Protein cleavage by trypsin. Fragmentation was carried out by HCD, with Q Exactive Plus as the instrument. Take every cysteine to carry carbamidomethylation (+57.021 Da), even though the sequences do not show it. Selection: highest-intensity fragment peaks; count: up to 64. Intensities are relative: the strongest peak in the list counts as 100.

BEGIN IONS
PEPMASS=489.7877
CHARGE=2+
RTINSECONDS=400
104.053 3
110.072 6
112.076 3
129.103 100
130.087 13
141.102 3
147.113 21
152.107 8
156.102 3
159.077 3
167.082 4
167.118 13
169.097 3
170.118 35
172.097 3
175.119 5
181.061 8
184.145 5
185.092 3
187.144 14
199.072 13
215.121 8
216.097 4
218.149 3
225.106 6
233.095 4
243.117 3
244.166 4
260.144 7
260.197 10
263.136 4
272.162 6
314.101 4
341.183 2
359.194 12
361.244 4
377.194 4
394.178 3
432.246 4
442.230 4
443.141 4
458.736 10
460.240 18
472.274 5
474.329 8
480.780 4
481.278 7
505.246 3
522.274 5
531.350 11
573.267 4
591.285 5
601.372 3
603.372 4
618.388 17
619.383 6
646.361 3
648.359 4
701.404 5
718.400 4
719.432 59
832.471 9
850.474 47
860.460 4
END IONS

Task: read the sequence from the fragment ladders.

Precursor (2+) at m/z 489.7877: neutral mass 977.561 Da.

y ladder as read from the C-terminus, with water plus a proton (19.018) as the base:
y1 147.113: +128.095 = K
y2 260.197: +113.084 = L/I
y? 474.329: +214.132 = perhaps L/I + T (order unknown)
y? 531.350: +57.021 = G
y? 618.388: +87.038 = S
y? 719.432: +101.044 = T
y? 850.474: +131.042 = M
What remains between the final y ion and the whole peptide (MH+)? 128.09 = K

b series from the N-terminal end, starting value H+ (1.007):
b2 260.144: +259.137 = perhaps K + M (order unknown)
b? 505.246: +245.102 = perhaps M + N (order unknown)
b? 832.471: +327.225 = a gap of unknown composition
Between the last b ion and the whole peptide (MH+ - H2O): 128.09 = K

Together the steps give KMTSG<gap 214.132>LK, with each open stretch written as its mass. L stands for leucine or isoleucine, which have the same mass.

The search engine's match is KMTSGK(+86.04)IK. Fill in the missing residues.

- K(+86.04): calculated 214.132, observed 214.132
The peptide's calculated mass is 977.558 Da.

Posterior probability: 90%
Matched peaks: 147.113 is y1 | 260.197 is y2 | 474.329 is y3 | 531.350 is y4 | 618.388 is y5 | 719.432 is y6 | 850.474 is y7 | 260.144 is b2 | 505.246 is b5 | 832.471 is b7 | 129.103 is y1-H2O | 130.087 is y1-NH3 | 243.117 is b2-NH3 | 480.780 is p-H2O²⁺ | 481.278 is p-NH3²⁺ | 341.183 is int(SGK(+86.04)-H2O) | 359.194 is int(SGK(+86.04)) | 460.240 is int(TSGK(+86.04)) | 104.053 is M immonium